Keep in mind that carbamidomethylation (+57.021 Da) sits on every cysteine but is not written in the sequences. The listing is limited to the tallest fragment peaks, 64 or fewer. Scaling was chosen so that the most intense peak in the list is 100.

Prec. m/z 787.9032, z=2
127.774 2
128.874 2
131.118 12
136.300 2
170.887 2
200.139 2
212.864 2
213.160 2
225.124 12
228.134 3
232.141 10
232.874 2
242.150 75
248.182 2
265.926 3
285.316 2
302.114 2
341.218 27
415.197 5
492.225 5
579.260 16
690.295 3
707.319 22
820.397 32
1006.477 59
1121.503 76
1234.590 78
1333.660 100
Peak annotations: 200.139 [internal QV-CO] | 213.160 [internal VL] | 225.124 [b2-NH3+] | 228.134 [internal QV] | 232.141 [y2+] | 242.150 [b2+] | 302.114 [internal DW] | 341.218 [b3+] | 415.197 [internal LDW] | 492.225 [y4+] | 579.260 [y5+] | 707.319 [y6+] | 820.397 [y7+] | 1006.477 [y8+] | 1121.503 [y9+] | 1234.590 [y10+] | 1333.660 [y11+]
Candidate peptides:
  IQVLDWLQSMEGR, 0.99
Calculated monoisotopic mass: 1573.7923 Da | Precursor mass error: -0.3 ppm | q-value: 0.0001 | Species: Trichoplusia ni | Residues the ladder does not order: I1-Q2, M10-E11, G12-R13

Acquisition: Species listed for the study: Spodoptera frugiperda and Trichoplusia ni. Recorded for this sample: strain: High Five; material: cells; extract: tryptic peptides, high pH reversed-phase prefractionated; method: MaxQuant Andromeda peak list, HCD FTMS. Digestion: trypsin. Where isotope peaks gave a fragment's charge, it was converted to its singly charged m/z.